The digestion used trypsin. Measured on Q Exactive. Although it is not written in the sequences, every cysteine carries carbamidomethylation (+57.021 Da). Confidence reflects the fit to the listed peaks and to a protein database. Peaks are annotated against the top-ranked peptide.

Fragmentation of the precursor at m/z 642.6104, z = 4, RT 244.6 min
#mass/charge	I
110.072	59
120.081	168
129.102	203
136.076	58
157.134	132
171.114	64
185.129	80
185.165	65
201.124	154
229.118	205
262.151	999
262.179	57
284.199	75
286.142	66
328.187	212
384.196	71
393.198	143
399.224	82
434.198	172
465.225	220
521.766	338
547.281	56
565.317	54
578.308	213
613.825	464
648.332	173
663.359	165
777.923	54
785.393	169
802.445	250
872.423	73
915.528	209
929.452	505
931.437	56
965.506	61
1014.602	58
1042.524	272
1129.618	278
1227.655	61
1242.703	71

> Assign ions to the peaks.
m/z 110.072: immonium H
m/z 120.081: immonium F
m/z 157.134: int(AL-CO)
m/z 171.114: int(GL)
m/z 185.129: int(AL)
m/z 201.124: int(LD-CO)
m/z 229.118: int(LD)
m/z 262.151: y2
m/z 284.199: int(LVA)
m/z 286.142: int(GLD)
m/z 328.187: int(DIV)
m/z 384.196: y7-H2O++
m/z 393.198: y7++
m/z 399.224: int(GLDI)
m/z 434.198: y4
m/z 465.225: y9++
m/z 521.766: y10++
m/z 547.281: y5
m/z 565.317: b10++
m/z 578.308: y11++
m/z 613.825: y12++
m/z 648.332: y6
m/z 663.359: y13++
m/z 785.393: y7
m/z 802.445: b7
m/z 872.423: y8
m/z 915.528: b8
m/z 929.452: y9
m/z 1014.602: b9
m/z 1042.524: y10
m/z 1129.618: b10
m/z 1242.703: b11

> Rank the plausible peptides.
FKLQGLDIVDLVALLGSHTIGDSR [very high]

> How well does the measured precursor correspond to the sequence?
Expected m/z 642.6102; deviation +0.2 ppm.

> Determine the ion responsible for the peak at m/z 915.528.
m/z 915.528 = b8; the first 8 residues (FKLQGLDI), charge 1+.

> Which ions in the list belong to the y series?
y2, y4, y5, y6, y7, y8, y9, y10, y11, y12 and y13.